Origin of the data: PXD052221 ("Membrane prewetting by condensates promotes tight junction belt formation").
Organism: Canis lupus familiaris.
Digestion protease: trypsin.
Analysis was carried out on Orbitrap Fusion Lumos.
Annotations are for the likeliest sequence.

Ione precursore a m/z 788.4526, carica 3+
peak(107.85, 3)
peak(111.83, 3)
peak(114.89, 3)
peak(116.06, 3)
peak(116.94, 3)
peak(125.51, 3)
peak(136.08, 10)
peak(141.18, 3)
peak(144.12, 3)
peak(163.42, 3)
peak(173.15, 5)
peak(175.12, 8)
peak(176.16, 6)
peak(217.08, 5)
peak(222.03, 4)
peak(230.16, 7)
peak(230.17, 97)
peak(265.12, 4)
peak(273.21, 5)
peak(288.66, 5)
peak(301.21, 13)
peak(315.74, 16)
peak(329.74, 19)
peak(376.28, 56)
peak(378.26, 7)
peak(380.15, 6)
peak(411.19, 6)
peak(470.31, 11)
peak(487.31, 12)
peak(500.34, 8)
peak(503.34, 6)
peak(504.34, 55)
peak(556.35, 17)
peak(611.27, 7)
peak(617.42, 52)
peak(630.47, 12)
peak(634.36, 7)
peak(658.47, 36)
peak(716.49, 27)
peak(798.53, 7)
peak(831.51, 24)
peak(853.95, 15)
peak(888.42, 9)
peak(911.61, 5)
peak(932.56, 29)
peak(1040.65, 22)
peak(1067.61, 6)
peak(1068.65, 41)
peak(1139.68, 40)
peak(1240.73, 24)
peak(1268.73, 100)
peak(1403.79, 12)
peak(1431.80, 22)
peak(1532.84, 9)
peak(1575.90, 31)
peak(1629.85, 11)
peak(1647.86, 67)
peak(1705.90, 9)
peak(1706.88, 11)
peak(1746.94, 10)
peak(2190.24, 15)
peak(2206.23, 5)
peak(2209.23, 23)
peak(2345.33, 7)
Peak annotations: 376.28 [y1 +K[+229.1629]], 504.34 [y2 +Q], 617.42 [y3 +L], 716.49 [y4 +V], 831.51 [y5 +D], 932.56 [y6 +T], 1705.90 [y13], 301.21 [b1 +[+229.1629]-A], 658.47 [b2 +K[+229.1629]], 329.74 [b2^2], 378.26 [b3^2 +P], 470.31 [b5^2 +PS], 1068.65 [b6 +E], 1139.68 [b7 +A], 1268.73 [b8 +E], 1431.80 [b9 +Y], 1532.84 [b10 +T], 1647.86 [b11 +D], 1746.94 [b12 +V], 487.31 [y2-17], 1629.85 [b11-18], 273.21 [a1], 630.47 [a2], 1040.65 [a6], 1240.73 [a8], 1403.79 [a9], 217.08 [int. SE], 265.12 [int. YT], 380.15 [int. YTD], 411.19 [int. PPSE], 611.27 [int. PPSEAE], 136.08 [imm. Y], 230.17 [whole tag]
Candidate: [+229.1629]-AK[+229.1629]PPSEAEYTDVLQK[+229.1629] (0.99)
Modified residues: a TMT 6/10/11-plex tag on the N-terminus, a TMT 6/10/11-plex tag on K2 and a TMT 6/10/11-plex tag on K15
Theoretical neutral mass: 2362.3353 Da
Matched intensity: 77%
Cleavages seen: 13 of 14
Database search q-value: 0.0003
Order taken from the database: P4-S5